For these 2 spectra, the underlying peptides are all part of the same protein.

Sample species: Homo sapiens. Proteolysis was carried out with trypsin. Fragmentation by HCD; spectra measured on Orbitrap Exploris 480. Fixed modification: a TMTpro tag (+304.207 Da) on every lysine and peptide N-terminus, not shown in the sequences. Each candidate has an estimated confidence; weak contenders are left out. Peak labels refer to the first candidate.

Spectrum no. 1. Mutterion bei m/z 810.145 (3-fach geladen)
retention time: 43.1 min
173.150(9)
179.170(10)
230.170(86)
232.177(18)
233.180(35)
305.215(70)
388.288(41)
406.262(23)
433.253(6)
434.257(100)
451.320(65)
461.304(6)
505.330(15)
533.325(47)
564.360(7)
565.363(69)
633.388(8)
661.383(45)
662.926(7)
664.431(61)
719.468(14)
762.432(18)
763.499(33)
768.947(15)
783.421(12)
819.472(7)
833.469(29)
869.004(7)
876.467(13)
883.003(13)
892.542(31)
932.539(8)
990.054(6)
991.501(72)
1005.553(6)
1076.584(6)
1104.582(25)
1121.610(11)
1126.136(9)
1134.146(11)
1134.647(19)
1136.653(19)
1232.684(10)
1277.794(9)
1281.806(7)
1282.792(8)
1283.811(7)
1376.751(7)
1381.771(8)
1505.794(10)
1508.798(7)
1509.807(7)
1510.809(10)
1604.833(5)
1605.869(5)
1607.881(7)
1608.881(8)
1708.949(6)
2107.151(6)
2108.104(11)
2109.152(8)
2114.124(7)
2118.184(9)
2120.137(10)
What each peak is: {"y1 +K": 451.32, "y2 +N": 565.36, "y3 +V": 664.43, "y4 +V": 763.50, "y5 +E": 892.54, "y6^2 +K": 662.93, "y7^2 +L": 719.47, "b1 +E": 434.26, "b2 +V": 533.33, "b3 +Q": 661.38, "b4 +T": 762.43, "b5 +N": 876.47, "b6 +D": 991.50, "b7 +L": 1104.58, "b8^2 +K": 768.95, "b9^2 +E": 833.47, "b10^2 +V": 883.00, "b11^2 +V": 932.54, "a1": 406.26, "a2": 505.33, "a3": 633.39, "a7": 1076.58, "intact tag": 305.22}
Interpretation: EVQTNDLKEVVNK
Chance of being right: 0.99

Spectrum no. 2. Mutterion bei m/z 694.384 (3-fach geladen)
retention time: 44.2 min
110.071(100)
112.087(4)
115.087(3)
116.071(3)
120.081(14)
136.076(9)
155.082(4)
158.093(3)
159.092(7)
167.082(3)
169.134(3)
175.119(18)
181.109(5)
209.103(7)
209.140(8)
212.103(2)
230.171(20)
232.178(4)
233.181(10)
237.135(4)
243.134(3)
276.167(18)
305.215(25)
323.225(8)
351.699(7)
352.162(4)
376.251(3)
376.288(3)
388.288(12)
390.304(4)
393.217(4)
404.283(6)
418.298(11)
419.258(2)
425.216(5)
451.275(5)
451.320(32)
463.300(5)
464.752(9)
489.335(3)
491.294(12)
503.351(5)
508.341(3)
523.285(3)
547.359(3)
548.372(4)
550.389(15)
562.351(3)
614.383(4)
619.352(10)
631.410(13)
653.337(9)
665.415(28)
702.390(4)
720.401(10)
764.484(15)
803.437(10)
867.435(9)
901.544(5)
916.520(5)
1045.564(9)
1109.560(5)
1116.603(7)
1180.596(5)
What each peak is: {"y1 +K": 451.32, "y2 +V": 550.39, "y3 +D": 665.42, "y4 +V": 764.48, "y5 +H": 901.54, "y5^2": 451.28, "b1 +W": 491.29, "b2 +Q": 619.35, "b3 +T": 720.40, "b4 +M[Oxidation]": 867.44, "b6 +IE": 1109.56, "b7 +A": 1180.60, "b3-H2O": 702.39, "b4-CH4SO": 803.44, "b5-CH4SO": 916.52, "b6-CH4SO": 1045.56, "b7-CH4SO": 1116.60, "a1": 463.30, "internal-AH-CO": 181.11, "internal-AH": 209.10, "internal-HV-CO": 209.14, "internal-HV": 237.14, "internal-IE": 243.13, "internal-HVD": 352.16, "imm. H": 110.07, "imm. W": 159.09, "intact tag": 305.22}
Interpretation: WQTM[Oxidation]IEAHVDVK
Chance of being right: 0.99

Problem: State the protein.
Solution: Small ribosomal subunit protein eS1 (RPS3A, P61247).

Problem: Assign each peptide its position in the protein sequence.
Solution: WQTMIEAHVDVK (117-128), EVQTNDLKEVVNK (175-187).

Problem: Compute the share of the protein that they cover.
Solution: 9%, that is 25 of 264 residues.